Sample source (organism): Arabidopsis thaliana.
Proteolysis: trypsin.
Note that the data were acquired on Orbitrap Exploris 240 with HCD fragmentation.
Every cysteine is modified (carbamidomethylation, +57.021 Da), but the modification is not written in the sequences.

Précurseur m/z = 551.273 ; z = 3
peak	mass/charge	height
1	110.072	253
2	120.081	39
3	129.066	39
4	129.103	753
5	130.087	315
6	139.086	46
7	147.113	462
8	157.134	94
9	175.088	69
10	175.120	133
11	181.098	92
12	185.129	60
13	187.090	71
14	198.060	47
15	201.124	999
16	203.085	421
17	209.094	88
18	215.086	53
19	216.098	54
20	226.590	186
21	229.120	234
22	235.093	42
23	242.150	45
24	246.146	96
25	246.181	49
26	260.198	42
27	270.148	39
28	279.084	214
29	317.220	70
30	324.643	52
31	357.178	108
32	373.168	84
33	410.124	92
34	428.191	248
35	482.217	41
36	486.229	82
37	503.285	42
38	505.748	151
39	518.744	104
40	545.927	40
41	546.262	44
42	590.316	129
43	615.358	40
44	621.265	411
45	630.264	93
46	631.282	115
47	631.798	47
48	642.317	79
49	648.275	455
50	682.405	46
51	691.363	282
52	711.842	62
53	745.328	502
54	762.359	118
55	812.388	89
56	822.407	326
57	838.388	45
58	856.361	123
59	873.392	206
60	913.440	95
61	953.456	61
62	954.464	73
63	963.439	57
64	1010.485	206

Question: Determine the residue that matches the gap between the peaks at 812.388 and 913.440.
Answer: A residue mass of 101.048, that of threonine (T), matches the observed gap of 101.052.

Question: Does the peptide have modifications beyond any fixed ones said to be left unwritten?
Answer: No, there is none to report.

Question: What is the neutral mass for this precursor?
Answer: 1650.797 Da, where the mass equals 3 times (m/z − 1.00728).

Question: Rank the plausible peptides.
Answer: KTTSSHPTYEEMIK
Probability: 99%
Runners-up: none

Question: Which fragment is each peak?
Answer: 110.072 immonium H; 129.103 y1-H2O; 130.087 y1-NH3; 147.113 y1; 260.198 y2; 505.748 y8(2+); 631.282 b11(2+); 642.317 b6; 711.842 y12(2+); 762.359 y13(2+); 812.388 y6; 822.407 b8-H2O; 913.440 y7; 1010.485 y8
Apparently also in the isolation window: MM(ox)MTSGEAVK, 2+, precursor 550.74. Ions: 246.181 y2; 279.084 b2; 317.220 y3; 410.124 b3; 503.285 y5; 590.316 y6; 691.363 y7